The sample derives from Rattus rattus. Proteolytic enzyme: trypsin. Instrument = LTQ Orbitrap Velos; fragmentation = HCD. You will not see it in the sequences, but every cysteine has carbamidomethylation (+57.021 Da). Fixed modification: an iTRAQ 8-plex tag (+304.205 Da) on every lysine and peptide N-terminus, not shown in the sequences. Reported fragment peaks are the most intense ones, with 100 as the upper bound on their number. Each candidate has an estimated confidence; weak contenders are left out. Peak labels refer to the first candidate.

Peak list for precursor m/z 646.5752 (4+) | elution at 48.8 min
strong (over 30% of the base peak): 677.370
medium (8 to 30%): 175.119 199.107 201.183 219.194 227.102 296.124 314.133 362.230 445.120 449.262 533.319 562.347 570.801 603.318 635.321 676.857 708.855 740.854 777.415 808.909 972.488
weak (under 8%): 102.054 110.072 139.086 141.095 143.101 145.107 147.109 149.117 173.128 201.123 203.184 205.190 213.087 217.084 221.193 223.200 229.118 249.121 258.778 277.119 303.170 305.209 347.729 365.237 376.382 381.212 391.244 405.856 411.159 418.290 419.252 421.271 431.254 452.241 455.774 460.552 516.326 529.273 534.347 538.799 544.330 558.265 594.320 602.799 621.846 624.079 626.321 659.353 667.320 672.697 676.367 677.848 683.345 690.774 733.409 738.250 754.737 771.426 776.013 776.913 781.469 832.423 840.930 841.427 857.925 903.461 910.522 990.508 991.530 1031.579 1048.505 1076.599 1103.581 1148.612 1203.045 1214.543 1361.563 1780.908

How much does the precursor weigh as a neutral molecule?
The expression (m/z − 1.00728) × 4 evaluates to 2582.272 Da.

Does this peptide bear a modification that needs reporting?
Yes, modified as follows: oxidation on M11 and oxidation on M12.

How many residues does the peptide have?
Its length is 17 residues.

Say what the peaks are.
175.12 [y1 +R], 347.73 [y3^2 +SK], 781.47 [y4 +S], 391.24 [y4^2], 910.52 [y5 +E], 455.77 [y5^2], 529.27 [y6^2 +M[+15.9949]], 602.80 [y7^2 +M[+15.9949]], 667.32 [y8^2 +E], 740.85 [y9^2 +F], 840.93 [y11^2 +SI], 362.23 [b1 +G], 449.26 [b2 +S], 562.35 [b3 +L], 677.37 [b4 +D], 903.46 [b6 +PE], 990.51 [b7 +S], 1103.58 [b8 +I], 570.80 [y7-64^2], 635.32 [y8-64^2], 708.86 [y9-64^2], 808.91 [y11-64^2], 431.25 [b2-18], 544.33 [b3-18], 659.35 [b4-18], 972.49 [b7-18], 421.27 [a2], 534.35 [a3], 296.12 [int. PES-18], 314.13 [int. PES], 102.05 [immonium E], 305.21 [intact tag], 841.43 [y11^2 isotope]

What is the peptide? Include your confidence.
- GSLDPESIFEM[+15.9949]M[+15.9949]ESSKR 0.99

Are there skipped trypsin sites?
1 found, after K16.

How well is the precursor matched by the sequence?
m/z (calc) = 646.5777; error = -3.9 ppm.

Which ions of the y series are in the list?
y1, y3, y4, y5, y6, y7, y8, y9 and y11.

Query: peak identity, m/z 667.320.
The ion at m/z 667.320 is y8^2, corresponding to the last 8 residues (EMMESSKR), charge 2+.